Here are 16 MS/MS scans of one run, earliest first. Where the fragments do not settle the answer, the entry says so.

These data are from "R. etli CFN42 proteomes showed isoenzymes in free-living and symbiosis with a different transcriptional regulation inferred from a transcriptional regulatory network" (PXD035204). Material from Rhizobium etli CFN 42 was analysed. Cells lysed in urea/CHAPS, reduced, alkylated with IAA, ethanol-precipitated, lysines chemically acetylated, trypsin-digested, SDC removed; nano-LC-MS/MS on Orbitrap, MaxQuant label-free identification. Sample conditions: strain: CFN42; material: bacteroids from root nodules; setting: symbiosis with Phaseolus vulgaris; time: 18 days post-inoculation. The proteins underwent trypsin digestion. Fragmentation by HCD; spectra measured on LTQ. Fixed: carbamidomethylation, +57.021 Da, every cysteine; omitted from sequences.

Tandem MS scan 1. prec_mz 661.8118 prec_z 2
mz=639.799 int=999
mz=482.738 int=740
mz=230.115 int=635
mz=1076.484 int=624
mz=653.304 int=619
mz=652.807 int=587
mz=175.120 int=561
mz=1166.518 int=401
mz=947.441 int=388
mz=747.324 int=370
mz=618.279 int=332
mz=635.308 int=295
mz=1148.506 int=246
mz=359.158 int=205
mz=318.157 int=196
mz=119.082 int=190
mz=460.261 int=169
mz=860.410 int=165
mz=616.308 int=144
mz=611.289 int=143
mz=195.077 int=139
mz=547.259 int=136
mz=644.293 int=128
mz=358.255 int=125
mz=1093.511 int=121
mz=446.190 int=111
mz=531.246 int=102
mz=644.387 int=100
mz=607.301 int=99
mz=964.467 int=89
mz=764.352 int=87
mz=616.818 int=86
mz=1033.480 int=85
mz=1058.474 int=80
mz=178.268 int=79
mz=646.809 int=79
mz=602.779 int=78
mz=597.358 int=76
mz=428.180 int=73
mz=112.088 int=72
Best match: TQESLESGCRR, 0.99
Precursor error: +3.5 ppm | Backbone bonds with an ion: 7 of 10 | From protein: Succinate dehydrogenase flavoprotein subunit (sdhA, Q2K3E5) | Order taken from the database: S7-R10
Peak identities:
482.738	y8^2+
230.115	b2
1076.484	y9-NH3
653.304	prec-NH3^2+
652.807	prec-H2O^2+
175.120	y1
947.441	y8-NH3
747.324	y6-NH3
618.279	y5-NH3
635.308	y5
1148.506	b10
359.158	b3
318.157	y5^2+
860.410	y7-NH3
611.289	y10^2+
547.259	y9^2+
1093.511	y9
446.190	b4
531.246	y4-NH3
964.467	y8
764.352	y6
602.779	y10-NH3^2+
428.180	b4-H2O
112.088	Imm-R-NH3

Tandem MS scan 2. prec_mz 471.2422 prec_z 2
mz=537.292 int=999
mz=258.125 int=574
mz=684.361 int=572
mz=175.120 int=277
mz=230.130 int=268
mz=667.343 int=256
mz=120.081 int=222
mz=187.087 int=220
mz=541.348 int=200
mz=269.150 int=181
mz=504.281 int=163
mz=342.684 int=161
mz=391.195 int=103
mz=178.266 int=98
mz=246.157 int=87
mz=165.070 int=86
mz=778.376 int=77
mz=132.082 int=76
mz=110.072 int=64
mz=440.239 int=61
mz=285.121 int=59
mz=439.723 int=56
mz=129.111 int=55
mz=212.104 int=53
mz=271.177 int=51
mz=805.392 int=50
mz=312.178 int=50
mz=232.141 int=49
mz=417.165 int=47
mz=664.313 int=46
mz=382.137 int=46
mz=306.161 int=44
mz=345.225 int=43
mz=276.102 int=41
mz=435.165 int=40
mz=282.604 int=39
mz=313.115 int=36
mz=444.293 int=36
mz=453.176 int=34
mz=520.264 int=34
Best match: AWFPQHR, 0.99
Precursor error: +3.3 ppm | Backbone bonds with an ion: 5 of 6 | From protein: Hydrolase protein (RHE_PE00052, Q2K046) | Order taken from the database: A1-W2
Peak identities:
537.292	y4
258.125	b2
684.361	y5
175.120	y1
230.130	a2
120.081	Imm-F
269.150	y4^2+
342.684	y5^2+
110.072	Imm-H
440.239	y3
312.178	y2
520.264	y4-NH3

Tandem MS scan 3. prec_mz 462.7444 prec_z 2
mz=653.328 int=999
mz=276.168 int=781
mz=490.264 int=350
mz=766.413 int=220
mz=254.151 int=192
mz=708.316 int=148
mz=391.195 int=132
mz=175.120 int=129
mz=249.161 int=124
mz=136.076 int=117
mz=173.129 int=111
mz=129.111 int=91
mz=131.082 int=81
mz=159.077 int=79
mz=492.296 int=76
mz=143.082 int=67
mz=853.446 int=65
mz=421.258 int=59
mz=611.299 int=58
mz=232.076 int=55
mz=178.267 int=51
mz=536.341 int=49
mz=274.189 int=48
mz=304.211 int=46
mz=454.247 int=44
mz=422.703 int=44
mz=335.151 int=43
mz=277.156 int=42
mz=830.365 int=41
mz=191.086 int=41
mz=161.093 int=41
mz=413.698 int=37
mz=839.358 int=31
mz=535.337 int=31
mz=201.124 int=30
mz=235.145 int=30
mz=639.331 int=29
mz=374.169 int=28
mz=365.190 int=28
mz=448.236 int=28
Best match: ASIYVDTR, 0.99
Precursor error: +3.2 ppm | Backbone bonds with an ion: 7 of 7 | From protein: Ornithine cyclodeaminase protein (ocdch1, Q2KE45) | Order taken from the database: none
Peak identities:
653.328	y5
276.168	y2
490.264	y4
766.413	y6
254.151	b3-H2O
391.195	y3
175.120	y1
249.161	internal IY-CO
136.076	Imm-Y
173.129	internal SI-CO
131.082	a2
159.077	b2
853.446	y7
277.156	internal IY
201.124	internal SI
374.169	y3-NH3

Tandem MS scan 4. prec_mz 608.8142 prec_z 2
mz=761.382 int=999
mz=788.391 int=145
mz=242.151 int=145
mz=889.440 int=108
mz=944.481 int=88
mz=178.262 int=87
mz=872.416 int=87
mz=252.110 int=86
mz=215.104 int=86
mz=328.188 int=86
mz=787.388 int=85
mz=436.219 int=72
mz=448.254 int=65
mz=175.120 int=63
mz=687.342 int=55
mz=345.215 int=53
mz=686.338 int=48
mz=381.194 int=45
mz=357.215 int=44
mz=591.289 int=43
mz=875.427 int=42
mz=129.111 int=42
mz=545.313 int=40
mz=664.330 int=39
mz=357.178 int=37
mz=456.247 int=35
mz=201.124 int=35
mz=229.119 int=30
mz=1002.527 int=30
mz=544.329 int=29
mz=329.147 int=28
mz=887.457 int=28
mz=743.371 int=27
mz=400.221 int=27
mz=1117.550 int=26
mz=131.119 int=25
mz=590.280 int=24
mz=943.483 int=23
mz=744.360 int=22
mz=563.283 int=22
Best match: VDIQPTDTATR, 0.99
Precursor error: +3.5 ppm | Backbone bonds with an ion: 8 of 10 | From protein: Hypothetical conserved protein (RHE_PD00071, Q8KL02) | Order taken from the database: T8-T10
Peak identities:
761.382	y7
242.151	internal IQ
889.440	y8
872.416	y8-NH3
215.104	b2
328.188	b3
436.219	y8-H2O^2+
448.254	y4
175.120	y1
381.194	y7^2+
664.330	y6
357.178	internal DIQ
456.247	b4
201.124	internal DI-CO
229.119	internal DI
1002.527	y9
743.371	y7-H2O
1117.550	y10
744.360	y7-NH3
563.283	y5

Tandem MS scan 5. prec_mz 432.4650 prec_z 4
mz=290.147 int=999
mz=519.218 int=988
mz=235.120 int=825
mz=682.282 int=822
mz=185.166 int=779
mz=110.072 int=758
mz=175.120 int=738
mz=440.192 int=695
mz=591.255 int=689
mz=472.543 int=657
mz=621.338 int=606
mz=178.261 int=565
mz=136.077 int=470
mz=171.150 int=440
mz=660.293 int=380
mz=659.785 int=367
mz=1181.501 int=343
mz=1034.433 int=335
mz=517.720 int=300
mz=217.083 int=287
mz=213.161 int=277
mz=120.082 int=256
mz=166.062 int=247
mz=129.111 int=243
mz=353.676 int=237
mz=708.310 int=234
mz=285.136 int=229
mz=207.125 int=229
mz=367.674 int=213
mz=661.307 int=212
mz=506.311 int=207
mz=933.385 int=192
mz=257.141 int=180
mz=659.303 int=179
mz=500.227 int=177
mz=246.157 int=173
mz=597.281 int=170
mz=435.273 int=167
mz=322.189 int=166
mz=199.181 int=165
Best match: IVVPHFTGGHYGGDDR, 0.99
Precursor error: +5.0 ppm | Backbone bonds with an ion: 10 of 15 | From protein: Oxidoreducatse protein (RHE_CH00077, Q2KE33) | Order taken from the database: I1-V2, G8-H10, G12-D14
Peak identities:
290.147	y2
519.218	y5
235.120	internal PH
682.282	y6
185.166	a2
110.072	Imm-H
175.120	y1
440.192	y12^3+
591.255	y11^2+
472.543	y13^3+
136.077	Imm-Y
659.785	y12^2+
1181.501	y11
1034.433	y10
517.720	y10^2+
213.161	b2
120.082	Imm-F
708.310	y13^2+
285.136	internal HF
207.125	internal PH-CO
933.385	y9
257.141	internal HF-CO
597.281	internal PHFTGG

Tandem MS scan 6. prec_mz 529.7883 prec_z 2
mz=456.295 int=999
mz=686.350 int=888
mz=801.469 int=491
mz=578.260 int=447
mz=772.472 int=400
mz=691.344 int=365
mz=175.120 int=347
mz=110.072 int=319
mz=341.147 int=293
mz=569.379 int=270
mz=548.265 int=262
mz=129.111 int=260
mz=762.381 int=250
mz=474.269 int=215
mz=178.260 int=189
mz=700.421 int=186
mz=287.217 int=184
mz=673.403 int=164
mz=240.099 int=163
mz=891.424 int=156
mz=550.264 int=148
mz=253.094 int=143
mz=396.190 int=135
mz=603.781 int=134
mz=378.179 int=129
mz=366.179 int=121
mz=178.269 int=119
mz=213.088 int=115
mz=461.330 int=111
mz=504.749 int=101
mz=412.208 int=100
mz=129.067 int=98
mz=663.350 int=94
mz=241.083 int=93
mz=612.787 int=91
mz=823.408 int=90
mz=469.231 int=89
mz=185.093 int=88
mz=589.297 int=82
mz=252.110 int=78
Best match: EQTMIPLAR, 0.99
Precursor error: +2.9 ppm | Backbone bonds with an ion: 5 of 8 | From protein: Fatty acid desaturase protein (RHE_CH00771, Q2KC51) | Order taken from the database: E1-Q2, P6-A8
Peak identities:
456.295	y4
801.469	y7
175.120	y1
341.147	b3-H2O
569.379	y5
700.421	y6
240.099	b2-H2O
241.083	b2-NH3

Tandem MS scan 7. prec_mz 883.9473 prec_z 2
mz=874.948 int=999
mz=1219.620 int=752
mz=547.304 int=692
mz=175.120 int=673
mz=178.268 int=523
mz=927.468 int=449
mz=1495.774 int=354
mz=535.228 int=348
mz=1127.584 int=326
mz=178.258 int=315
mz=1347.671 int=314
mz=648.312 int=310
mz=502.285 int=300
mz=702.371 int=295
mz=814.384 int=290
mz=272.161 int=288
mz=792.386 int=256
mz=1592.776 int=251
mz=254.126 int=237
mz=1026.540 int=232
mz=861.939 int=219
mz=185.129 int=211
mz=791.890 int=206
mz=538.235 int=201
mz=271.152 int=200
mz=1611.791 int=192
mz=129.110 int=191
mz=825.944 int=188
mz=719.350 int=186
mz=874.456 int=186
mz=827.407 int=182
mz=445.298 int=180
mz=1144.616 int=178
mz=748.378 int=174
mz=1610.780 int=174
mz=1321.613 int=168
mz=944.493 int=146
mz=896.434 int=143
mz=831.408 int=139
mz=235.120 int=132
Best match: LASMGYTVLEAENGRR, 0.99
Precursor error: +1.1 ppm | Backbone bonds with an ion: 9 of 15 | From protein: Sensor protein FixL (fixL, Q2JYD8) | Order taken from the database: M4-Y6, T7-V8, A11-E12, N13-R15
Peak identities:
874.948	prec-H2O^2+
175.120	y1
927.468	y8-NH3
1127.584	y10-NH3
1347.671	y12-NH3
502.285	y4
702.371	y6
814.384	y7-NH3
272.161	b3
792.386	y14^2+ iso1
1592.776	b15
1026.540	y9-NH3
185.129	b2
791.890	y14^2+
827.407	y15^2+
1144.616	y10
748.378	y13^2+
944.493	y8
831.408	y7

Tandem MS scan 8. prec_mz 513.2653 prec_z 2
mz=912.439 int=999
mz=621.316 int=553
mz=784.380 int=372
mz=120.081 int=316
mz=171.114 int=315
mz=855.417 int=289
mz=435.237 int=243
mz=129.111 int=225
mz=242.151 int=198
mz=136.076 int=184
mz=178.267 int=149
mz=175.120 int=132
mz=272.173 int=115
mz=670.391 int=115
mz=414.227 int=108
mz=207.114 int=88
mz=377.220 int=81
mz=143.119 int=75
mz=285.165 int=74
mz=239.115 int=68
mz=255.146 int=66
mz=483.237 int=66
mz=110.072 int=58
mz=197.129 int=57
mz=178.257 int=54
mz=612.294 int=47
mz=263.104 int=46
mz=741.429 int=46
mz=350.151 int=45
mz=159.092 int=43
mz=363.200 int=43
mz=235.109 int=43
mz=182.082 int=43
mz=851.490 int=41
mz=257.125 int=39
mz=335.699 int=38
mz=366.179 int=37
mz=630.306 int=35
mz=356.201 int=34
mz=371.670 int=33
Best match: IGAYWYPR, 0.99
Precursor error: +2.9 ppm | Backbone bonds with an ion: 7 of 7 | From protein: NADPH-dependent 7-cyano-7-deazaguanine reductase (queF, Q2K5P8) | Order taken from the database: none
Peak identities:
912.439	y7
621.316	y4
784.380	y5
171.114	b2
855.417	y6
435.237	y3
242.151	b3
136.076	Imm-Y
175.120	y1
272.173	y2
207.114	internal AY-CO
143.119	a2
255.146	y2-NH3
350.151	internal YW
159.092	Imm-W
235.109	internal AY

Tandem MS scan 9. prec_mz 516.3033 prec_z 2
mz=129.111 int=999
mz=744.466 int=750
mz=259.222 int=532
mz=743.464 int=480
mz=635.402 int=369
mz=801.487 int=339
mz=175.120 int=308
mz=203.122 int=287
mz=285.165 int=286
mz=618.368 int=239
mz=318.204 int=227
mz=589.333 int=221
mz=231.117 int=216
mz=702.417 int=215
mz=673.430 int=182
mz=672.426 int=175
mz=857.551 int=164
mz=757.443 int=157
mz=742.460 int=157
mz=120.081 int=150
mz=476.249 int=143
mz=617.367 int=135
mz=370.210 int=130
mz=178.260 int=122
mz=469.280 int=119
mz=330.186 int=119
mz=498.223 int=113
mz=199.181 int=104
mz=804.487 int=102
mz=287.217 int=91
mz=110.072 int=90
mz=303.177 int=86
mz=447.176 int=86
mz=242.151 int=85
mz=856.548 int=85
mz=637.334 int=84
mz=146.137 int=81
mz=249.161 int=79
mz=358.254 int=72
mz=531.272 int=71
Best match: MVVLLVSDR, 0.99
Precursor error: +7.3 ppm | Backbone bonds with an ion: 6 of 8 | From protein: Hypothetical conserved protein (RHE_PD00079, Q8KL08) | Order taken from the database: M1-V2, V6-S7
Peak identities:
801.487	y7
175.120	y1
203.122	a2
589.333	y5
231.117	b2
702.417	y6
742.460	b7
476.249	y4
330.186	b3

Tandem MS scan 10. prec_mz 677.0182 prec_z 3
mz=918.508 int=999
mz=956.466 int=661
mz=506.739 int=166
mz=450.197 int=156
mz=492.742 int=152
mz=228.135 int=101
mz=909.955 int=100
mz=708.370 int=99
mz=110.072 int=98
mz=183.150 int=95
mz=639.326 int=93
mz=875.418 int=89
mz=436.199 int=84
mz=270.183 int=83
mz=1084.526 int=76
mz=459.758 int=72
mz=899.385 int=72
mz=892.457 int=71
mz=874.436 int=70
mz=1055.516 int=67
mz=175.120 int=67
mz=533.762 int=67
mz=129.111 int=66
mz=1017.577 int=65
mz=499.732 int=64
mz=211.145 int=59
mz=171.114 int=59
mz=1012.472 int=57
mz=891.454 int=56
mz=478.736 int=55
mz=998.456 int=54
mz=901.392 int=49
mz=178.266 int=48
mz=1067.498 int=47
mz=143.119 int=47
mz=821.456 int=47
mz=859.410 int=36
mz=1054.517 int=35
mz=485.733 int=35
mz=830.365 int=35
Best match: LPAGYMQNHVPLGLYAER, 0.90
Precursor error: +3.8 ppm | Backbone bonds with an ion: 9 of 17 | From protein: Coproporphyrinogen-III oxidase (RHE_PD00300, Q8KLH9) | Order taken from the database: G4-N8, G13-E17
Peak identities:
918.508	y8
506.739	b9^2+
909.955	y16^2+
708.370	y6
110.072	Imm-H
183.150	a2
639.326	y17^3+
875.418	b8
459.758	y8^2+
874.436	y15^2+
175.120	y1
1017.577	y9
211.145	b2
171.114	internal LG
1012.472	b9
143.119	internal LG-CO
821.456	y7

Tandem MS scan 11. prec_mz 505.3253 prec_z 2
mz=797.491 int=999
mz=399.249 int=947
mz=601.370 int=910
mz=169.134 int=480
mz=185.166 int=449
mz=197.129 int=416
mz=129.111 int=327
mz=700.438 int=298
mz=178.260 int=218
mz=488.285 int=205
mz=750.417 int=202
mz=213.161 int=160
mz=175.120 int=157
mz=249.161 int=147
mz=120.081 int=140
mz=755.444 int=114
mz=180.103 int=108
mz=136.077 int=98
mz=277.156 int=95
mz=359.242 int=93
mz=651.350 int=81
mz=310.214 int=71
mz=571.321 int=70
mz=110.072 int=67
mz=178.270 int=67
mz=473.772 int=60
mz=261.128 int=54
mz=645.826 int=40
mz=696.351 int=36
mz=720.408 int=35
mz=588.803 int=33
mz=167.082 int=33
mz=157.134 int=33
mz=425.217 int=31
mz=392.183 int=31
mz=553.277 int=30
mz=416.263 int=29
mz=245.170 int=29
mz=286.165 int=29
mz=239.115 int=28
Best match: VLPVIEALR, 0.99
Precursor error: +2.9 ppm | Backbone bonds with an ion: 6 of 8 | From protein: Dihydropteroate synthase (folP, Q2K7S0) | Order taken from the database: V1-L2, A7-L8
Peak identities:
797.491	y7
399.249	y7^2+
601.370	y5
169.134	internal PV-CO
185.166	a2
197.129	internal PV
700.438	y6
488.285	y4
213.161	b2
175.120	y1
359.242	y3
310.214	b3

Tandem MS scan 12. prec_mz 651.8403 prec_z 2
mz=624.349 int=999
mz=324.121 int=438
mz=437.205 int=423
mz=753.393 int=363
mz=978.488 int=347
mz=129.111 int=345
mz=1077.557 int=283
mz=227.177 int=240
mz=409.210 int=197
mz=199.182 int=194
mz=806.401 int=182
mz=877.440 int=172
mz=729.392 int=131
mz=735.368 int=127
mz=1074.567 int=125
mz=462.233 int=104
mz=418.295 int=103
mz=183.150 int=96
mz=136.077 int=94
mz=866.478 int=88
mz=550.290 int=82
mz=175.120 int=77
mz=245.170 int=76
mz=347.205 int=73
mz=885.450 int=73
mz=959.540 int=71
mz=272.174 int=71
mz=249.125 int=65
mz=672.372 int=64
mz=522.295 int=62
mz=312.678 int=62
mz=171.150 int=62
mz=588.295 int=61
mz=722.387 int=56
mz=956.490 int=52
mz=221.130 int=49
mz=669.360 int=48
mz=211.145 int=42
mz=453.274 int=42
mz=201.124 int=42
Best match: [Gln->pyro-Glu]-QDPLIEPPSPAR, 0.90
Precursor error: +3.4 ppm | Backbone bonds with an ion: 5 of 11 | From protein: Hypothetical conserved protein (RHE_CH01594, Q2K9U0) | Order taken from the database: Q1-P3, P7-A11
Peak identities:
624.349	y6
324.121	b3
437.205	b4
753.393	y7
227.177	internal LI
409.210	a4
199.182	internal LI-CO
183.150	internal PL-CO
866.478	y8
550.290	b5
175.120	y1
522.295	a5
312.678	y6^2+
211.145	internal PL
453.274	internal PLIE

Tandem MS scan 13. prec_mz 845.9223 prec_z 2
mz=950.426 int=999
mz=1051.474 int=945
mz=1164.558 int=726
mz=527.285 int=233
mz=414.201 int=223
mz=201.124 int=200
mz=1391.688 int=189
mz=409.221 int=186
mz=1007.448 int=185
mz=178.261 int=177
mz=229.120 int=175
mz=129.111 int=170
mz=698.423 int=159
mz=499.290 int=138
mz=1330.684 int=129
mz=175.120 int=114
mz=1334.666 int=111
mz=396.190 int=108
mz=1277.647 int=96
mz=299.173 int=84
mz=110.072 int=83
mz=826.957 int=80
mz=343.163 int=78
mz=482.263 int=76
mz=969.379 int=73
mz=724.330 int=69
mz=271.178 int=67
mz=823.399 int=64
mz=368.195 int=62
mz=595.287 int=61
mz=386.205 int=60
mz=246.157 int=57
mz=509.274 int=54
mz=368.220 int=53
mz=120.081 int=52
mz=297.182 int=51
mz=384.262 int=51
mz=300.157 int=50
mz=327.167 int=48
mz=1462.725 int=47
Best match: DLAGGLITPEEADYAR, 0.99
Precursor error: +5.4 ppm | Backbone bonds with an ion: 12 of 15 | From protein: Cytochrome-c-type biogenesis protein (cycH, Q2KAP2) | Order taken from the database: D1-L2, P9-E10, A12-D13
Peak identities:
950.426	y8
1051.474	y9
1164.558	y10
527.285	b6
414.201	b5
201.124	a2
1391.688	y13
409.221	y3
229.120	b2
499.290	a6
175.120	y1
1334.666	y12
396.190	b5-H2O
1277.647	y11
299.173	internal LAGG
724.330	y6
595.287	y5
386.205	a5
246.157	y2
509.274	b6-H2O
300.157	b3
1462.725	y14

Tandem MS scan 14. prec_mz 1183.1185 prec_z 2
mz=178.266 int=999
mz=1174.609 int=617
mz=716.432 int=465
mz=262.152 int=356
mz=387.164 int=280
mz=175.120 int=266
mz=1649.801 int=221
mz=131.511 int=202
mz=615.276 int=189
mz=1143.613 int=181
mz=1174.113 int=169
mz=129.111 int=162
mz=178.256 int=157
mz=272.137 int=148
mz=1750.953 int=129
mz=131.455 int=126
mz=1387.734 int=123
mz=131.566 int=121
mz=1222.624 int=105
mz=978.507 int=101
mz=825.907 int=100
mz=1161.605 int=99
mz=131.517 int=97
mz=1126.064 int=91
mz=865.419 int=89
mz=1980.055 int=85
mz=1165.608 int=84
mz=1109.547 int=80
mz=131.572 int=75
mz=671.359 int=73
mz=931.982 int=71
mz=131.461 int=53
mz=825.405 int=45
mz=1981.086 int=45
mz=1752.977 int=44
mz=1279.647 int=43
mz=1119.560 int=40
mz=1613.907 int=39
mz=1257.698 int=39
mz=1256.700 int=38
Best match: RDDVEHLIMIGGPTDIVIESR, 0.99
Precursor error: +4.9 ppm | Backbone bonds with an ion: 12 of 20 | From protein: Hypothetical conserved protein (RHE_CH02327, Q2K7S9) | Order taken from the database: R1-D2, V4-E5, G12-D15, I16-E19
Peak identities:
1174.609	prec-NH3^2+
716.432	y6
262.152	y2
387.164	b3
175.120	y1
1649.801	b15
615.276	b5
1143.613	y11
1174.113	prec-H2O^2+
272.137	b2
1750.953	y16
1387.734	y13
1222.624	b10
978.507	b8
865.419	b7
1109.547	b9
931.982	y17-NH3^2+
825.405	b15^2+
1279.647	b11
1613.907	y15
1257.698	y12 iso1
1256.700	y12

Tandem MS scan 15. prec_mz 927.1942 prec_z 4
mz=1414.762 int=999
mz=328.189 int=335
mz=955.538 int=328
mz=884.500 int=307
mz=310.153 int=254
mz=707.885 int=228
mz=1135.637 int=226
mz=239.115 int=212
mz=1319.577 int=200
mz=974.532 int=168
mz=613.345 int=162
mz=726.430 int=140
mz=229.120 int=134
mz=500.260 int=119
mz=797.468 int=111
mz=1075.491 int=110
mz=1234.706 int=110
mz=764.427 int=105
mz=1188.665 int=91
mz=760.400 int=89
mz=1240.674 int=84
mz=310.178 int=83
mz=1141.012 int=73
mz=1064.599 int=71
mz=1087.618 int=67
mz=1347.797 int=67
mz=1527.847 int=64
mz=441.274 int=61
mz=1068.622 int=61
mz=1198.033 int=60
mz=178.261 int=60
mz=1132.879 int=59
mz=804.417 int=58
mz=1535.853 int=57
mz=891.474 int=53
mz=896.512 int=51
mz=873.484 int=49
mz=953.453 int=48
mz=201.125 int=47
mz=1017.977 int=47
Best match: THAPEDCGINILYGHQVEDMNAGDIASAIISHTR, 0.90
Precursor error: +4.5 ppm | Backbone bonds with an ion: 15 of 33 | From protein: Agmatinase protein (speB1, Q2K9W6) | Order taken from the database: T1-H2, P4-V17, G23-D24, S31-R34
Peak identities:
955.538	y9
884.500	y8
310.153	b3
239.115	b2
1319.577	b24^2+
613.345	y5
726.430	y6
500.260	y4
797.468	y7
1075.491	b19^2+
1240.674	y12
1141.012	b20^2+
1068.622	y10
1198.033	b21^2+
1132.879	y31^3+
953.453	b17^2+
201.125	internal IS
1017.977	b18^2+
Likely interfering peptide: EVVLPETITIQELSQR [z=2] - b2 229.120, b3 328.189, b4 441.274, y6 760.400, y7 873.484, y8 974.532, y9 1087.618, y10 1188.665, y12 1414.762, y13 1527.847

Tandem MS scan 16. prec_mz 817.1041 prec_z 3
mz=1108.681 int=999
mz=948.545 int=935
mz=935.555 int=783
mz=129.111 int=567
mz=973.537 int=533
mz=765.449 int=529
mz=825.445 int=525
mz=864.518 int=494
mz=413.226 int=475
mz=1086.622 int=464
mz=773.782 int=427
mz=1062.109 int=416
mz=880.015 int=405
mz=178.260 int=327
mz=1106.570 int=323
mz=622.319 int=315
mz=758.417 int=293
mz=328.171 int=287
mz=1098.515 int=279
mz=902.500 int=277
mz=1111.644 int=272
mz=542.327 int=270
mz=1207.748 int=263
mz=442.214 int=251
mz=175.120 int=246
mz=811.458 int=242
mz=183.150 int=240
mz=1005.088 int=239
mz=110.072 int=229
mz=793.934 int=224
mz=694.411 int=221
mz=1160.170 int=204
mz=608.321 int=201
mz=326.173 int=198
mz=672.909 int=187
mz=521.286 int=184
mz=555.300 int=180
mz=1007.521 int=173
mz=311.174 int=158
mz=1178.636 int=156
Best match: IAAHVVATDEEQVIADEALSVLR, 0.60
Peak identities:
973.537	y9
1086.622	y10
902.500	y8
175.120	y1
110.072	Imm-H
1007.521	b10